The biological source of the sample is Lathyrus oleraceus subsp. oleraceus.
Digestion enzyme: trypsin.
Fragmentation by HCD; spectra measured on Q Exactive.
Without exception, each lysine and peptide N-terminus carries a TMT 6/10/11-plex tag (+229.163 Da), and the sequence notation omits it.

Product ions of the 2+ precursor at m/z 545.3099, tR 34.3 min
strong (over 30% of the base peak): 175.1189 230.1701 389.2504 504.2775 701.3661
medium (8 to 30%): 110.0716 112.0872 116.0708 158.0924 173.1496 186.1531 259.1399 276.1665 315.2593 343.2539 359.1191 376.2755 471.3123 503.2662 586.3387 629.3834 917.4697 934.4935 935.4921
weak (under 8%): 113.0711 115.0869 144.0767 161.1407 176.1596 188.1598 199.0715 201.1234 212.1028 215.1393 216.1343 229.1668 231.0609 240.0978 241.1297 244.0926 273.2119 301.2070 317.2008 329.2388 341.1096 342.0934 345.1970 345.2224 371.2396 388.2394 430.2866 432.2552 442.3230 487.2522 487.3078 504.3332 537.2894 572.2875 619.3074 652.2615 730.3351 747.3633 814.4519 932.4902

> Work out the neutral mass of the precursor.
Using (m/z − 1.00728) × 2, the mass is 1088.605 Da.

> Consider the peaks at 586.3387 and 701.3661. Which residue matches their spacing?
With a residue mass of 115.0269, aspartate (D) matches the gap of 115.0274.

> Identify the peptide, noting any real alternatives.
IQDDITR (high, 99%)

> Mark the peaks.
Imm-R-NH3 at 112.09 | y1-NH3 at 158.09 | y1 at 175.12 | int IT at 215.14 | whole tag at 230.17 | int DD at 231.06 | int QD at 244.09 | y2-NH3 at 259.14 | y2 at 276.17 | a1 at 315.26 | b1 at 343.25 | int QDD at 359.12 | y3-H2O at 371.24 | y3 at 389.25 | b2 at 471.31 | y4-NH3 at 487.25 | y4 at 504.28 | b3 at 586.34 | y5 at 619.31 | b4 at 701.37 | y6-NH3 at 730.34 | y6 at 747.36 | b5 at 814.45

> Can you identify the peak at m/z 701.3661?
The identity of the m/z 701.3661 peak is b4: the first 4 residues (IQDD), charge 1+.

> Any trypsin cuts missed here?
No missed sites.